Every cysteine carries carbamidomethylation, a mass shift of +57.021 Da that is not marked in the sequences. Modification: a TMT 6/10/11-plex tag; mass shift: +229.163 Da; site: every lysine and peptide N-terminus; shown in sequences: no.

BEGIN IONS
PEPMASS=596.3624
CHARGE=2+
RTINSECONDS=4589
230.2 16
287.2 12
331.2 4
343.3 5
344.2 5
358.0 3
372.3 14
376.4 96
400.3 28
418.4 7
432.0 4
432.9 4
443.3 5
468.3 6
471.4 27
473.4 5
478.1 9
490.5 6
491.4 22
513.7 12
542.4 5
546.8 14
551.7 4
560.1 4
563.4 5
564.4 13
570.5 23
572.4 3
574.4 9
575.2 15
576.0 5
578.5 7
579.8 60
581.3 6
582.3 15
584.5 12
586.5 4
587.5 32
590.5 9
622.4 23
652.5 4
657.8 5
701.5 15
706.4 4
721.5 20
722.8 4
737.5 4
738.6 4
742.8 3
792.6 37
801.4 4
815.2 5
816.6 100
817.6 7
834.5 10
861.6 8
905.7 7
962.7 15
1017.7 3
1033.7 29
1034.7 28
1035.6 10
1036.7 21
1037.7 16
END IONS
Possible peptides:
#1 GIAVMDK (medium, 80%)
#2 GLAVMDK (very low, 15%)
Annotation (first sequence):
mz,ion
816.6,b6
376.4,y1
792.6,y5
587.5,prec-H2O^2+
400.3,b2
471.4,b3
570.5,b4
622.4,y3
491.4,y2
721.5,y4
701.5,b5
372.3,a2
287.2,b1
905.7,y6
817.6,b6 isotope
443.3,a3
473.4,y2-H2O

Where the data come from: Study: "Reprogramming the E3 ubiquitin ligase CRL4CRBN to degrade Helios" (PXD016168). Material from Homo sapiens was analysed. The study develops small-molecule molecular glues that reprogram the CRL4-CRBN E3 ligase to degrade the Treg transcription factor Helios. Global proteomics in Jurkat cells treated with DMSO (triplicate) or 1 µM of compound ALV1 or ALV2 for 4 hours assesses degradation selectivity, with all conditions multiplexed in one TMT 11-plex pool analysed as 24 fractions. Sample conditions: run type: fraction series; strain: Jurkat; material: cells; health: T-cell acute lymphoblastic leukemia cell line; time: 4 hours; tmt channels: vehicle (DMSO) x3, ALV1 1 µM, ALV2 1 µM; fraction: 19. The proteins were cleaved with trypsin. Precursors were fragmented using CID; instrument: Orbitrap Fusion Lumos. The fragment scans are low resolution (about ±0.5 m/z).